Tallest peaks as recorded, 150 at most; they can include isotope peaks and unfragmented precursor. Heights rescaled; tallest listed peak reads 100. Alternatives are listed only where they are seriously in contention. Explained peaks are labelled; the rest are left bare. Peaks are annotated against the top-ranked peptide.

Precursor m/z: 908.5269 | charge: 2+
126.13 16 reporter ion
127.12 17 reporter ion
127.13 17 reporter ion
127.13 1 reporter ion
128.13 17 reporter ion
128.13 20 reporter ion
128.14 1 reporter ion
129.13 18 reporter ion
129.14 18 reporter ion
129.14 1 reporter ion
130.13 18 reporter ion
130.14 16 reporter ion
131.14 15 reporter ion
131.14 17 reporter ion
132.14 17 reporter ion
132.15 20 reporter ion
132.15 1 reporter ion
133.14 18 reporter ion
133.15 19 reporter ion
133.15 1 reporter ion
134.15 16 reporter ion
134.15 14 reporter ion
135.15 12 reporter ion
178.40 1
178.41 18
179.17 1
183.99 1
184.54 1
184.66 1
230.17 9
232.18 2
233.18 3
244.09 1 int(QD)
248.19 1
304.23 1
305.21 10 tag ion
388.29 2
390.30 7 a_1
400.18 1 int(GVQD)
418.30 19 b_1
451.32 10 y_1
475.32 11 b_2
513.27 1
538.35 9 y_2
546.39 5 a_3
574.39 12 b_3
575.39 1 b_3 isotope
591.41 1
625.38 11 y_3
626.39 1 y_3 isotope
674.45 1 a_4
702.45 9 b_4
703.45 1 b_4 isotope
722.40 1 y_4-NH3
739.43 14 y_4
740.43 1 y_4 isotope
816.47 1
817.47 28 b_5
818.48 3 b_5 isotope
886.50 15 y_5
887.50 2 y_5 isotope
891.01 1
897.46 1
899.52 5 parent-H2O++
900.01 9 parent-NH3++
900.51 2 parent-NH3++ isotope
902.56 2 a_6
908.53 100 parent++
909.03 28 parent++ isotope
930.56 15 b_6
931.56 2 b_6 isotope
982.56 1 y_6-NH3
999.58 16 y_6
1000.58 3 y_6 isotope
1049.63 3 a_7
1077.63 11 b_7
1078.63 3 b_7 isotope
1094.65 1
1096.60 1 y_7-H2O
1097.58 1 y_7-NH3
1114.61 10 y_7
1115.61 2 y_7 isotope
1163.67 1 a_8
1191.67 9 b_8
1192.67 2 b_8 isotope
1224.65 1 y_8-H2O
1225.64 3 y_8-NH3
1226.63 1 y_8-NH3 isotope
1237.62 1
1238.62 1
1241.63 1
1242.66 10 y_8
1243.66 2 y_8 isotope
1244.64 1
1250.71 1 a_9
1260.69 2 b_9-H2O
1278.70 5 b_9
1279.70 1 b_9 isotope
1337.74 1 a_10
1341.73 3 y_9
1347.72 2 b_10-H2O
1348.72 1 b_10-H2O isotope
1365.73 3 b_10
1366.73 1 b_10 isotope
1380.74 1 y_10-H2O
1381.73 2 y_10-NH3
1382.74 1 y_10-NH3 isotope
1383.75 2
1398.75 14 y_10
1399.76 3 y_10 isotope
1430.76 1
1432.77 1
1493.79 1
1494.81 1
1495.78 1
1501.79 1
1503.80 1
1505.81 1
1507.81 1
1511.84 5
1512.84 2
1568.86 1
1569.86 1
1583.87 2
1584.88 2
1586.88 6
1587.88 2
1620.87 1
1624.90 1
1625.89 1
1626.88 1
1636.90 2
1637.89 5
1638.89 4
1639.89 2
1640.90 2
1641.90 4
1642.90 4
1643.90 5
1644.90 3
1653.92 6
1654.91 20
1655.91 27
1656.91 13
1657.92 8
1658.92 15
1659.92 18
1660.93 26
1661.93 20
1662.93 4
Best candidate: [TMTpro]-LGVQDLFNSSK[TMTpro] (prob. 99%)
Modifications: a TMTpro tag on the N-terminus and a TMTpro tag on K11
Theoretical neutral mass: 1815.0387 Da
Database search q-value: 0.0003
Order not fixed by the main ion series: none

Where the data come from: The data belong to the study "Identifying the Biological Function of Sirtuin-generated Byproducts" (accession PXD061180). Origin (species): Homo sapiens. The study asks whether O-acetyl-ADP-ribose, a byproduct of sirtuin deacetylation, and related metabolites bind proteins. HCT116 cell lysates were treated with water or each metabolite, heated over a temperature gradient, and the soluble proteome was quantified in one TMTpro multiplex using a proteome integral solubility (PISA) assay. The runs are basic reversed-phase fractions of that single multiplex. Experimental condition: strain: HCT116; material: cell lysate; extract: soluble fraction after 48-58 °C heat gradient; multiplexed treatments: water control, O-acetyl-ADP-ribose, ADP-ribose, nicotinamide, NAD, AMP (1 mM each). The sample was digested using trypsin. Mass spectrometer: Orbitrap Fusion Lumos. Fragmentation method: HCD.